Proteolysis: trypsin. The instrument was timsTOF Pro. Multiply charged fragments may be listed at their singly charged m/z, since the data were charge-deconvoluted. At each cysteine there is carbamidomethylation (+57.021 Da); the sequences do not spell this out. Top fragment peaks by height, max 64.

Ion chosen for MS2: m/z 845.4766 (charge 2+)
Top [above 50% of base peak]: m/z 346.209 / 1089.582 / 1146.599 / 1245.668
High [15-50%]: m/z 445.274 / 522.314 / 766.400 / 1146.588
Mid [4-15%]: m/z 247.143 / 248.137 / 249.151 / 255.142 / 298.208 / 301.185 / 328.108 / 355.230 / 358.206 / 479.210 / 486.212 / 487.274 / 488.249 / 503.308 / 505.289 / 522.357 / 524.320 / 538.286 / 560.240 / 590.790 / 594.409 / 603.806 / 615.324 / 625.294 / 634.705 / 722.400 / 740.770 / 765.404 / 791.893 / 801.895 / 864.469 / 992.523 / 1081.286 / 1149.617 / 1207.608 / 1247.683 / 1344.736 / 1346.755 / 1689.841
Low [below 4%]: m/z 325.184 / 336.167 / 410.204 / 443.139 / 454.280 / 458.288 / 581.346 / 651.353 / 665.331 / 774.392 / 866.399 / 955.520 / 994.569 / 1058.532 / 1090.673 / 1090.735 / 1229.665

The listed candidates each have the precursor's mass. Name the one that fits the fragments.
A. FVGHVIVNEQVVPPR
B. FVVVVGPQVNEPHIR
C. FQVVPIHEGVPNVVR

Option: B; peptide: FVVVVGPQVNEPHIR. Per candidate, the matched b and y ions number 2 for A, 13 for B and 0 for C.

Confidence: very high, 99%
Peak annotations:
247.14  b2
325.18  int(PQV)
346.21  b3
445.27  b4
488.25  y8-NH3²⁺
505.29  y4-NH3
522.31  y4
651.35  y5
722.40  y13²⁺
765.40  y6
864.47  y7
992.52  y8
1089.58  y9
1146.60  y10
1245.67  y11
1247.68  b12-H2O
1344.74  y12